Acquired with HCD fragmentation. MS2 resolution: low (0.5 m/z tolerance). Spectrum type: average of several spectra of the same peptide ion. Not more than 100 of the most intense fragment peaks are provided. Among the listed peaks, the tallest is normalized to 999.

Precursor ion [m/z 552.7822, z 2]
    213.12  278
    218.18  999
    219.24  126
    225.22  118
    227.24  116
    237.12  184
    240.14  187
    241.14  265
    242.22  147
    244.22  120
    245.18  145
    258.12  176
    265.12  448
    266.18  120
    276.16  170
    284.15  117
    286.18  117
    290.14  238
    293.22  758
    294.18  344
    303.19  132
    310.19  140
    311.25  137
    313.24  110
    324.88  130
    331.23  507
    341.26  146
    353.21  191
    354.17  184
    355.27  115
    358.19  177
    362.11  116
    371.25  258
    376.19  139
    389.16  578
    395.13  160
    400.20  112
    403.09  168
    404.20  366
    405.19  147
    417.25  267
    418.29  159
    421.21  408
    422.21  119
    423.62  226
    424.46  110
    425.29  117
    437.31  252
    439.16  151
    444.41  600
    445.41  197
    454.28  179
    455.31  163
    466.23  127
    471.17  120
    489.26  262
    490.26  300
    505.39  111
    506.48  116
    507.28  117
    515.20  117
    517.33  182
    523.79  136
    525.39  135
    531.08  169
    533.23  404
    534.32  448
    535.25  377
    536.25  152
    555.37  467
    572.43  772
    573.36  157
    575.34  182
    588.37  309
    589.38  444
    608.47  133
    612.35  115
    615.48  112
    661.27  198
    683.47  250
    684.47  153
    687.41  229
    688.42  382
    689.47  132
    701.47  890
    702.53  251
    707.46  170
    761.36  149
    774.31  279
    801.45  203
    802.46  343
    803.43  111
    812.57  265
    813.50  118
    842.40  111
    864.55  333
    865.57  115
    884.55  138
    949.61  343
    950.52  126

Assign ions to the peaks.
218.18: y2 +AK, 331.23: y3 +I, 444.41: y4 +L, 572.43: y5 +Q, 701.47: y6 +E, 864.55: y7 +Y, 241.14: b2 +Q(-17.03)E, 404.20: b3 +Y, 533.23: b4 +E, 661.27: b5 +Q, 774.31: b6 +L, 313.24: y3-H2O, 683.47: y6-H2O, 515.20: b4-H2O, 213.12: a2, 376.19: a3, 445.41: y4 M+1, 573.36: y5 M+1, 702.53: y6 M+1, 865.57: y7 M+1

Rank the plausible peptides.
1. Q(-17.03)EYEQLIAK [99%]

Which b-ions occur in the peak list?
b2, b3, b4, b5 and b6.